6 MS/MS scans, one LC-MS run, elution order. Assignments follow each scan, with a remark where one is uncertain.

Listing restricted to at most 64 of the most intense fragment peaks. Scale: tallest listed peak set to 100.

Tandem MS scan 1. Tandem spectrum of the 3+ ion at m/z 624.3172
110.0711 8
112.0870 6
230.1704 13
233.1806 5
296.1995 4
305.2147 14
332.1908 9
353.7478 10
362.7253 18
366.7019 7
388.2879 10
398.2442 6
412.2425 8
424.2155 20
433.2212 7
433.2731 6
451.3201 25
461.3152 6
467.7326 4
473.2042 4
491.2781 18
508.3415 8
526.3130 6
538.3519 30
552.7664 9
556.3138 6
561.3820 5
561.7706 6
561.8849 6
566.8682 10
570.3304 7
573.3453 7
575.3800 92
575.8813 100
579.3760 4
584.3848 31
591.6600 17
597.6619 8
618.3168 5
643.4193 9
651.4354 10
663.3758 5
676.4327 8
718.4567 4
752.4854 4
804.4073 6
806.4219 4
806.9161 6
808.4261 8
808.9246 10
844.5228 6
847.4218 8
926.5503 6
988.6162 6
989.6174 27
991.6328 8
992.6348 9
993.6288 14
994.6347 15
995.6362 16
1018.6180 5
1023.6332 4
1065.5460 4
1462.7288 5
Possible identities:
1. (+304.21)-RSDS(+79.97)DSSTLSK(+304.21): 99%
Explained intensity: 24%
Backbone bonds with an ion: 7 of 10
Matched peaks: 538.3519 is y2; 451.3201 is y1; 424.2155 is b5-H3PO4 2+; 591.6600 is parent-H3PO4 3+; 305.2147 is tag ion; 651.4354 is y3; 332.1908 is b3 2+; 847.4218 is b5-H3PO4; 366.7019 is b4-H3PO4 2+; 461.3152 is b1; 561.7706 is b8-H3PO4 2+; 112.0870 is imm. R-NH3; 926.5503 is y6; 663.3758 is b3; 618.3168 is parent-H2O 3+; 473.2042 is b5 2+; 752.4854 is y4; 467.7326 is b6-H3PO4 2+

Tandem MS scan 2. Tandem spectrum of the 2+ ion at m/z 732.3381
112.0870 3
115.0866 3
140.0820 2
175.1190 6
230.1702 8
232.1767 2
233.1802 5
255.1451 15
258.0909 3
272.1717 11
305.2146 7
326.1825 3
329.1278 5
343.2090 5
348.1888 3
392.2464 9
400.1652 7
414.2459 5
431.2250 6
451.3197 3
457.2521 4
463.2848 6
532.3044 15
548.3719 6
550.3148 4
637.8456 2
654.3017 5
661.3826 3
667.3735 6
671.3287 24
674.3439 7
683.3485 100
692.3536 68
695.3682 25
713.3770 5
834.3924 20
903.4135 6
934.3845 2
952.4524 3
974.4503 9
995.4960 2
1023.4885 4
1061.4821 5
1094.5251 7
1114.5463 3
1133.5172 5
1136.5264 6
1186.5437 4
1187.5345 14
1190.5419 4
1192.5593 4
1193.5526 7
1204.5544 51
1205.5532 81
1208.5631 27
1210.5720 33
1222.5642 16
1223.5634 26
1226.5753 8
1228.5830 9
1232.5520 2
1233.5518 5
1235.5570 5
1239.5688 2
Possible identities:
1. (+304.21)-SAS(+79.97)YPC(+57.02)AAPR: 99%
Explained intensity: 39%
Backbone bonds with an ion: 8 of 9
Matched peaks: 683.3485 is parent-H3PO4 2+; 695.3682 is b4-H3PO4; 671.3287 is y6; 834.3924 is y7; 255.1451 is y2-NH3; 532.3044 is b3-H3PO4; 272.1717 is y2; 974.4503 is y9-H3PO4; 392.2464 is b1; 400.1652 is PC(+57.02)AA internal; 1094.5251 is b8-H3PO4; 305.2146 is tag ion; 175.1190 is y1; 463.2848 is b2; 903.4135 is y8-H3PO4; 329.1278 is PC(+57.02)A internal; 414.2459 is y4; 654.3017 is y6-NH3; 343.2090 is y3; 1023.4885 is b7-H3PO4; 952.4524 is b6-H3PO4; 326.1825 is y3-NH3; 112.0870 is imm. R-NH3

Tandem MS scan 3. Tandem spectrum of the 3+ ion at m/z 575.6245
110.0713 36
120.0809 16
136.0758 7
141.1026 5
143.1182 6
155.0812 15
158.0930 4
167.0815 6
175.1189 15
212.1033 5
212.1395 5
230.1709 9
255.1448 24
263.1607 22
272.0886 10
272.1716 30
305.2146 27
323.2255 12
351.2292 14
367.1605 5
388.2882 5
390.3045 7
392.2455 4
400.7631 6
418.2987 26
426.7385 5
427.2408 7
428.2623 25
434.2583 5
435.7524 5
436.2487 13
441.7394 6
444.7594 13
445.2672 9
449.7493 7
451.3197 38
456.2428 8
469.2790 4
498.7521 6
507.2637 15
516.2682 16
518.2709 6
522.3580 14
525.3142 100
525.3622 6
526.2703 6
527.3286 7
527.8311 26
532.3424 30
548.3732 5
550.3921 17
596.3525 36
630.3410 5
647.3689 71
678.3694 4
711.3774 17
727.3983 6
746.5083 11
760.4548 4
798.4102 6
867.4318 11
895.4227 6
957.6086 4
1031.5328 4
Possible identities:
1. (+304.21)-LNDLS(+79.97)SDAPGVPR: 90%
2. (+304.21)-LNDLSS(+79.97)DAPGVPR: 10%
Explained intensity: 53%
Backbone bonds with an ion: 11 of 12
Matched peaks (top candidate): 525.3142 is y5; 647.3689 is b3; 596.3525 is y6; 272.1716 is y2; 532.3424 is b2; 305.2146 is tag ion; 418.2987 is b1; 428.2623 is y4; 255.1448 is y2-NH3; 263.1607 is y5 2+; 711.3774 is y7; 175.1189 is y1; 155.0812 is PG internal; 867.4318 is y9-H3PO4; 390.3045 is a1; 798.4102 is y8; 630.3410 is b3-NH3; 1031.5328 is b7-H3PO4; 760.4548 is b4; 158.0930 is y1-NH3

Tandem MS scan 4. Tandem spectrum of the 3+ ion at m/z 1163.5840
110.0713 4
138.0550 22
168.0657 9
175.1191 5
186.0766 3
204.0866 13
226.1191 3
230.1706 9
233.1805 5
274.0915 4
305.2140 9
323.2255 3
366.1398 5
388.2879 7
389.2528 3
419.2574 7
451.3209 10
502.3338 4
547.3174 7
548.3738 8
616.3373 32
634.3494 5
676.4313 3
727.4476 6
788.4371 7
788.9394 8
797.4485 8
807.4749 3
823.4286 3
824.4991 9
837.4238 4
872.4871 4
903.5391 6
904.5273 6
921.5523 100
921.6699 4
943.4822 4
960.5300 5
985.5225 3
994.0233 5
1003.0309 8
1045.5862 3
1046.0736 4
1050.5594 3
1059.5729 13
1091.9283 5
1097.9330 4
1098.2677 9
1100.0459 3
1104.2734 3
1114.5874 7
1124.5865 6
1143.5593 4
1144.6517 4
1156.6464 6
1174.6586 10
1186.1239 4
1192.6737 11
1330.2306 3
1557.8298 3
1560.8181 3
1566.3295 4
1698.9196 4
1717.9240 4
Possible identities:
1. (+304.21)-NQSPT(+79.97)EAEK(+304.21)PASSSLPSS(+79.97)PPPQLLTR picked at isotope +1: 45%
2. (+304.21)-NQS(+79.97)PTEAEK(+304.21)PASSSLPSS(+79.97)PPPQLLTR picked at isotope +1: 45%
Matched peaks (top candidate): 921.5523 is y8; 616.3373 is b3-H2O; 1059.5729 is b15-H3PO4 2+; 1174.6586 is y11-H3PO4; 824.4991 is y7; 305.2140 is tag ion; 1003.0309 is b14-H3PO4 2+; 788.9394 is b9-H3PO4 2+ 13C; 419.2574 is b1; 788.4371 is b9-H3PO4 2+; 547.3174 is b2; 904.5273 is y8-NH3; 903.5391 is y8-H2O; 727.4476 is y6; 175.1191 is y1; 634.3494 is b3; 943.4822 is b6-H3PO4; 837.4238 is b9 2+; 502.3338 is y4; 1143.5593 is b8-H3PO4; 872.4871 is b11-H3PO4 2+; 226.1191 is PQ internal; 807.4749 is y7-NH3; 1100.0459 is b15-NH3 2+; 389.2528 is y3

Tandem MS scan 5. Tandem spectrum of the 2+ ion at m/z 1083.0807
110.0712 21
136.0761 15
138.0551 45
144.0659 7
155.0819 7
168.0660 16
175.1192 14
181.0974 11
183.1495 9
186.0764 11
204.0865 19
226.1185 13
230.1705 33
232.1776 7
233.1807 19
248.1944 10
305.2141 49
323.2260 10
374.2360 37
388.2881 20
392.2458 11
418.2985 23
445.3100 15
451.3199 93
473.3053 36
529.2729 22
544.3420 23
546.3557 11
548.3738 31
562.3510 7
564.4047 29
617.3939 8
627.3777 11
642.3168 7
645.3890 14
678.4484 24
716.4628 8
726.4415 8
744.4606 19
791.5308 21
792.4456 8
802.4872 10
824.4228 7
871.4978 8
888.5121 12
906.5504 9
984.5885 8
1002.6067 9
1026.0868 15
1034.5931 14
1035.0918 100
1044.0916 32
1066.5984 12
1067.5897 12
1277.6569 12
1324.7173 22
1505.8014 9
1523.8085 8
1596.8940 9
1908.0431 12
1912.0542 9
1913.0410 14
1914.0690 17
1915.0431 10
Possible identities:
1. (+304.21)-S(+79.97)VATVGSIC(+57.02)DLNLK(+304.21): 99%
Explained intensity: 30%
Backbone bonds with an ion: 7 of 13
Matched peaks: 451.3199 is y1; 305.2141 is tag ion; 473.3053 is b2-H3PO4; 564.4047 is y2; 678.4484 is y3; 544.3420 is b3-H3PO4; 791.5308 is y4; 744.4606 is b5-H3PO4; 645.3890 is b4-H3PO4; 888.5121 is b7-H3PO4; 1066.5984 is y6; 906.5504 is y5; 642.3168 is b3; 824.4228 is b5-H2O

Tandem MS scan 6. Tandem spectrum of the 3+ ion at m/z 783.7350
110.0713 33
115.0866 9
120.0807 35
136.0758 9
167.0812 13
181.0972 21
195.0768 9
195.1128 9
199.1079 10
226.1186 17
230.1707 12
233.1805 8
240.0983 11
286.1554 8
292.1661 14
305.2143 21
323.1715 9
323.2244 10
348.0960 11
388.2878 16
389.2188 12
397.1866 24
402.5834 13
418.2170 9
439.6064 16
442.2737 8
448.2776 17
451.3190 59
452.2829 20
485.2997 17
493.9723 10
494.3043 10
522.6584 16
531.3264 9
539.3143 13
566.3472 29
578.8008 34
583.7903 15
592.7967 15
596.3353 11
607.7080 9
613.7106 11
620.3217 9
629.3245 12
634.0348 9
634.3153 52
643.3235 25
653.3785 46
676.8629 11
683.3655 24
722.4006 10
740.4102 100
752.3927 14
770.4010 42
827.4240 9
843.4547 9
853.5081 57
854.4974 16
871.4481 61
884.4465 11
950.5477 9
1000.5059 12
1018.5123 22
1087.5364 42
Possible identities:
1. (+304.21)-FSGSSTFS(+79.97)PTILSSDK(+304.21): 95%
Explained intensity: 47%
Backbone bonds with an ion: 11 of 15
Matched peaks: 740.4102 is y4; 871.4481 is b6; 451.3190 is y1; 653.3785 is y3; 1087.5364 is b8-H3PO4; 770.4010 is b5; 120.0807 is imm. F; 566.3472 is y2; 683.3655 is b4; 1018.5123 is b7; 305.2143 is tag ion; 181.0972 is PT-H2O internal; 452.2829 is b1; 752.3927 is b5-H2O; 539.3143 is b2; 1000.5059 is b7-H2O; 596.3353 is b3; 722.4006 is y4-H2O; 199.1079 is PT internal; 843.4547 is a6

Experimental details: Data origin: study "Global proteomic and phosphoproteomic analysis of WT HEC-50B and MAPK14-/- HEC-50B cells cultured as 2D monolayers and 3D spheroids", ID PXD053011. Taxonomy: Homo sapiens. CSK lysis, reduction/alkylation, LysC/trypsin digestion, TMTpro 16plex labelling, pooling, high pH reversed-phase fractionation, Fe-NTA phosphopeptide enrichment; nanoLC on Aurora C18, 100 min gradient, Orbitrap Exploris 480 turboTMTpro, HCD. Sample conditions: strain: HEC-50B; material: cells; time: 12 days culture; extract: phosphopeptides (Fe-NTA enrichment); mixed conditions: wild type and MAPK14 knockout, 2D monolayer and 3D spheroid; fraction: 2. Cleaved with trypsin. Data were collected with HCD fragmentation on Orbitrap Exploris 480.